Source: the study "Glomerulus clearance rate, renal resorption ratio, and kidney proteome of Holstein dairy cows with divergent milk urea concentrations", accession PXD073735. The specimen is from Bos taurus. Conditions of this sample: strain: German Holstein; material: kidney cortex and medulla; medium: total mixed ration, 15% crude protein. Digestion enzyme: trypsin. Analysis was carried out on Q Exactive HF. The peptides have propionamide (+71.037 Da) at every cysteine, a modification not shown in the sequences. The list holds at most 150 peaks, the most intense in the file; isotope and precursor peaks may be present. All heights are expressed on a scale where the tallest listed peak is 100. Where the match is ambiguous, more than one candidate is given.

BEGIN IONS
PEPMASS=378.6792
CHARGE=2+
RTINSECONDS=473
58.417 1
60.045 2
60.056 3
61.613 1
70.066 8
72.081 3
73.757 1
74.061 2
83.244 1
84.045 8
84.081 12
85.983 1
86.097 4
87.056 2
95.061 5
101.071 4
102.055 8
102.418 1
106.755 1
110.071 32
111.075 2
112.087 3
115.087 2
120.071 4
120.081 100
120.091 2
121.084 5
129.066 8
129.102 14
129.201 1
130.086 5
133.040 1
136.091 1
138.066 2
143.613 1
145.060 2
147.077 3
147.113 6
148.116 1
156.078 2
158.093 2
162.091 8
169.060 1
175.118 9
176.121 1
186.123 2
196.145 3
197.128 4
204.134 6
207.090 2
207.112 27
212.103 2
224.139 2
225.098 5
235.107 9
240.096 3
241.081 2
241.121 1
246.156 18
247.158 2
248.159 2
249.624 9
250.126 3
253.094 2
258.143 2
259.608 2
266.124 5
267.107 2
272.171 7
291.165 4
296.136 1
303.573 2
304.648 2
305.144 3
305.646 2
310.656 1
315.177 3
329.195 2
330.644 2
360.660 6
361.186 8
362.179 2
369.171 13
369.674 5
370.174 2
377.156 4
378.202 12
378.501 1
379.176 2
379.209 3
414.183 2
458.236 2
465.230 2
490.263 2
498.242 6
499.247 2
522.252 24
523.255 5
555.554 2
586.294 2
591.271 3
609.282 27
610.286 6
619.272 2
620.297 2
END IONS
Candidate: FSGSSSGK (very high, 99%)
Mods: none | Formula: C31H49N9O13 | Theoretical neutral mass: 755.3450 Da | Precursor mass error: -1.5 ppm | Explained intensity: 46% | Backbone bonds with an ion: 6 of 7 | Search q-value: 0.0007 | Residues the ladder does not order: none
Annotated peaks:
- S immonium, 60.045
- K-NH3 immonium, 84.081
- F immonium, 120.081
- F immonium 13C, 121.084
- y1-H2O, 129.102
- y1-NH3, 130.086
- SG internal, 145.060
- y1, 147.113
- y1 13C, 148.116
- y2-H2O, 186.123
- y2, 204.134
- a2, 207.112
- b2, 235.107
- y3, 291.165
- y7++, 305.144
- y7++ 13C, 305.646
- y5, 465.230
- y6, 522.252
- y6 13C, 523.255
- y7-H2O, 591.271
- y7, 609.282
- y7 13C, 610.286